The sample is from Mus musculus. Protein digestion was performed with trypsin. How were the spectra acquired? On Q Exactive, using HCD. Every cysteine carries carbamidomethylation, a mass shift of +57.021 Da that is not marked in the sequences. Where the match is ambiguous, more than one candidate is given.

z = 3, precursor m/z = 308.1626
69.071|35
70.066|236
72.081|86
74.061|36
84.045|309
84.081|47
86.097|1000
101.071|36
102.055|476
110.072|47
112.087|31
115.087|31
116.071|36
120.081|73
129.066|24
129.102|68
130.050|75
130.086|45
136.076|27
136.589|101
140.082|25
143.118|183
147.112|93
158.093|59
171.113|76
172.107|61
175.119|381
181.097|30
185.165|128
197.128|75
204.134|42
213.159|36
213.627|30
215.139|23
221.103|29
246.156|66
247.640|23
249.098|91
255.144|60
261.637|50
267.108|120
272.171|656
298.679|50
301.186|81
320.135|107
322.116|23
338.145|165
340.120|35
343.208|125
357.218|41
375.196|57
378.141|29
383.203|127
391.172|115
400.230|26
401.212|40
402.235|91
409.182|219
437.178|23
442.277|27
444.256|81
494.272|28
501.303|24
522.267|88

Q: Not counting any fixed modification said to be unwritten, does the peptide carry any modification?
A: None to report.

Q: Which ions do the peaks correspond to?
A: immonium P at 70.066; immonium E-H2O at 84.045; immonium L/I at 86.097; a1+ at 102.055; immonium H at 110.072; immonium R-NH3 at 112.087; y2++ at 136.589; y1-NH3+ at 158.093; y1+ at 175.119; b2-H2O+ at 249.098; y2-NH3+ at 255.144; b5++ at 261.637; b2+ at 267.108; y2+ at 272.171; b3-H2O+ at 320.135; b3+ at 338.145; y3-H2O+ at 383.203; b4-H2O+ at 391.172; y3+ at 401.212; b4+ at 409.182; a5+ at 494.272; b5+ at 522.267

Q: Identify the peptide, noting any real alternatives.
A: EHAALEPR
Estimated confidence: 99%

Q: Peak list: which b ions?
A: b2, b3, b4 and b5.

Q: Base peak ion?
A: m/z 86.097 = immonium L/I; the immonium ion of leucine or isoleucine.

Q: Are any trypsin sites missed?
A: No missed cleavages.